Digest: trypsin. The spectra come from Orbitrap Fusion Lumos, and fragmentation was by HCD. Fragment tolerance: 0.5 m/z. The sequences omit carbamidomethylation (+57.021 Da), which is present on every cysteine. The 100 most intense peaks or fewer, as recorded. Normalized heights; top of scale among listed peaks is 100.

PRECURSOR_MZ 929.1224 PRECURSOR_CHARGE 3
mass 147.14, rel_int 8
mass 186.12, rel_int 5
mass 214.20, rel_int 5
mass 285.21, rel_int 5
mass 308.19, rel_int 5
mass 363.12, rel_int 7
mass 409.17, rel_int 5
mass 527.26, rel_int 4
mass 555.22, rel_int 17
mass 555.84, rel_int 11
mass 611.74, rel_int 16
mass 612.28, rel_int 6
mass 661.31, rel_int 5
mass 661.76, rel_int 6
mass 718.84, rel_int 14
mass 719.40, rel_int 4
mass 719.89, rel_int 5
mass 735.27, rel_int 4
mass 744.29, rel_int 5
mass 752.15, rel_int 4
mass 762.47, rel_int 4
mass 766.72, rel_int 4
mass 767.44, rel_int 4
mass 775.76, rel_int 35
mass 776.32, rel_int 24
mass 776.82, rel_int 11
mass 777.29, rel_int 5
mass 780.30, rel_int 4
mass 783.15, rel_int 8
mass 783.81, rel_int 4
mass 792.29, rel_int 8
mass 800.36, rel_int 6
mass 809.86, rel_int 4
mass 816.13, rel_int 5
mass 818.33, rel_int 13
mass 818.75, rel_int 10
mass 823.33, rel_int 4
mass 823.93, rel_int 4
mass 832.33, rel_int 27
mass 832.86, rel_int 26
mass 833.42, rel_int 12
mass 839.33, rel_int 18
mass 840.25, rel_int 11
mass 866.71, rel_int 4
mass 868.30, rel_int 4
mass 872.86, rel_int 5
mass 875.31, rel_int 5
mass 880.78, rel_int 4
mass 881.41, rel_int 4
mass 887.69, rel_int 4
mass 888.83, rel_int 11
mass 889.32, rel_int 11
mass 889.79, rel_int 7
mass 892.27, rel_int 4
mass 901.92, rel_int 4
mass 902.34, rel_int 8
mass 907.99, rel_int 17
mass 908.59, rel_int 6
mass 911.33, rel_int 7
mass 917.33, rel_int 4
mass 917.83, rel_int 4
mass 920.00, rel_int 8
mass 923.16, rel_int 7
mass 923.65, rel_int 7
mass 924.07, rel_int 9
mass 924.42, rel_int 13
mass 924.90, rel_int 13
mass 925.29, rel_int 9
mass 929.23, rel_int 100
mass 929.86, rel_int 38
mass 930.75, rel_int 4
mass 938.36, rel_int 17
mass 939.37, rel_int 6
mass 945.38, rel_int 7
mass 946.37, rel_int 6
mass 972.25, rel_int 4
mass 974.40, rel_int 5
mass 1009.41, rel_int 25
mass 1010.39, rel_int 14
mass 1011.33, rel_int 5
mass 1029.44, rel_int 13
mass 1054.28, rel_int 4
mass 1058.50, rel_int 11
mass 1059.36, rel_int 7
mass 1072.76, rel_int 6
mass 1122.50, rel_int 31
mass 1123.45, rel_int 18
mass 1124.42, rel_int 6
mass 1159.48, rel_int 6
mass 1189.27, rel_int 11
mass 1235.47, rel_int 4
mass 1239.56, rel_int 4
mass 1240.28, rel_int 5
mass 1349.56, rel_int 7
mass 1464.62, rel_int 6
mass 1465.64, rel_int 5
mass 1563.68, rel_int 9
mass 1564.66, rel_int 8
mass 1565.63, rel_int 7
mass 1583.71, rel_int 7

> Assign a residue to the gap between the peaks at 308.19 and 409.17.
Between the peaks lies a gap of 100.98, matching threonine (T), for which the residue mass is 101.05.

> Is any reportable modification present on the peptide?
Reportable modification: yes; oxidation on M6 and oxidation on M21.

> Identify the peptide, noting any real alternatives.
1) IGHTGM(ox)ETEHIVDNILAVSEM(ox)LSEK | 0.99

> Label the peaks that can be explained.
* 147.14 = y1
* 308.19 = b3
* 363.12 = y3
* 409.17 = b4
* 555.22 = b10++ or b15+++
* 611.74 = b11++
* 661.76 = b12++
* 718.84 = b13++
* 735.27 = y6-NH3
* 752.15 = y6
* 775.76 = b14++
* 832.33 = b15++
* 839.33 = y7
* 840.25 = y7 M+1
* 889.32 = b16++
* 923.16 = prec-H2O+++
* 924.42 = b17++
* 938.36 = y8
* 939.37 = y8 M+1
* 974.40 = b18++
* 1009.41 = y9
* 1010.39 = y9 M+1
* 1122.50 = y10
* 1123.45 = y10 M+1
* 1189.27 = y21++
* 1235.47 = y11
* 1239.56 = y22++
* 1349.56 = y12
* 1464.62 = y13
* 1465.64 = y13 M+1
* 1563.68 = y14
* 1564.66 = y14 M+1

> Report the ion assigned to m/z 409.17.
Peak at m/z 409.17, assigned b4: the first 4 residues (IGHT), charge 1+.